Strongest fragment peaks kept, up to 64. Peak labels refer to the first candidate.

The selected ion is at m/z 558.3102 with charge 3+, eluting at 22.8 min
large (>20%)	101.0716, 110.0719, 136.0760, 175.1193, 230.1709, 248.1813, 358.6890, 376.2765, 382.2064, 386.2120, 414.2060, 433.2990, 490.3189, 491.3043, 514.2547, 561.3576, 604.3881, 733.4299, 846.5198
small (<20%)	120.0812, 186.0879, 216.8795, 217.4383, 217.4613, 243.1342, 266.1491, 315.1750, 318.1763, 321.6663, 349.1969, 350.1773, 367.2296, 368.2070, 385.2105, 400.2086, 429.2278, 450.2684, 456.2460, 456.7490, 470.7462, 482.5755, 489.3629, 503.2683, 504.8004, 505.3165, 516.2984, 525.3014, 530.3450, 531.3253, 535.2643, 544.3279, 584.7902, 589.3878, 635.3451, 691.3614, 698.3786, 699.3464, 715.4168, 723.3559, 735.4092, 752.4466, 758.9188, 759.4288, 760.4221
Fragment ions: y1 (376.2765); tag ion (230.1709); y2 (491.3043); b5++ (414.2060); y3 (604.3881); imm H (110.0719); y4 (733.4299); imm Q (101.0716); y5 (846.5198); b4++ (350.1773); b7++ (535.2643); b3++ (321.6663); b2-CH4SO (450.2684); b6++ (470.7462); b4-CH4SO (635.3451); y7++ (516.2984); b4 (699.3464); y4-H2O (715.4168); int(LE) (243.1342); int(QG) (186.0879)
Proposed peptide: [TMT6plex]-M[Oxidation]HQGQLEIDK[TMT6plex] 98%
Mods: a TMT 6/10/11-plex tag on the N-terminus, oxidation on M1 and a TMT 6/10/11-plex tag on K10; Elemental formula: C66[13C]8H123N17[15N]2O22S; Explained intensity: 50%; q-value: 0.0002; Taxon: Rattus norvegicus; Precursor neutral mass: 1671.909 Da

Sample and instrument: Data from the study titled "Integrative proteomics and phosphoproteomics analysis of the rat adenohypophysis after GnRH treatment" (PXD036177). Sampled organism(s): Rattus norvegicus. Conditions of this sample: material: adenohypophysis; multiplexed conditions: negative control and GnRH (gonadorelin) treated. The digest was prepared with trypsin. The fragmentation method was HCD, and the measurements were made on Q Exactive HF.